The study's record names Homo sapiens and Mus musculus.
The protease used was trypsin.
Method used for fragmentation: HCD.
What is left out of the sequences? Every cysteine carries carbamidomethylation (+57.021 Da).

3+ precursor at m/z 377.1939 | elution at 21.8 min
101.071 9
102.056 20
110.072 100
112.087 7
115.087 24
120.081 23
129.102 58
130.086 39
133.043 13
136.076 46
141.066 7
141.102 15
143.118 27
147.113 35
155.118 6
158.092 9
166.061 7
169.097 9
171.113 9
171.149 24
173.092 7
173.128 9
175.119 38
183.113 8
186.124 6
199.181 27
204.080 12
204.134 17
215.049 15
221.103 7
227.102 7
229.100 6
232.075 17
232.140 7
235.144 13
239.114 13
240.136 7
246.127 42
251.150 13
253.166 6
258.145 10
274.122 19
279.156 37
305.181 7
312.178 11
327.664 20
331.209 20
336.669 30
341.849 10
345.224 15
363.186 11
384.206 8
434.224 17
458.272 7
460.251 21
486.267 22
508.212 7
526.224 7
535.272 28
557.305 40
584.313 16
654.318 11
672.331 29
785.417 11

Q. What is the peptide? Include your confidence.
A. ACLIHTASEK 99%

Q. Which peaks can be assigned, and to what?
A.
| m/z | ion |
|---|---|
| 147.113 | y(1) |
| 363.186 | y(3) |
| 434.224 | y(4) |
| 535.272 | y(5) |
| 672.331 | y(6) |
| 336.669 | y(6)^2+ |
| 785.417 | y(7) |
| 232.075 | b(2) |
| 129.102 | y(1)-18 |
| 130.086 | y(1)-17 |
| 258.145 | y(2)-18 |
| 173.092 | y(3)-18^2+ |
| 654.318 | y(6)-18 |
| 327.664 | y(6)-18^2+ |
| 384.206 | y(7)-18^2+ |
| 204.080 | a(2) |
| 102.056 | immonium E |
| 110.072 | immonium H |
| 133.043 | immonium C(cam) |

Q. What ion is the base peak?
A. Identity of m/z 110.072: immonium H - the immonium ion of histidine.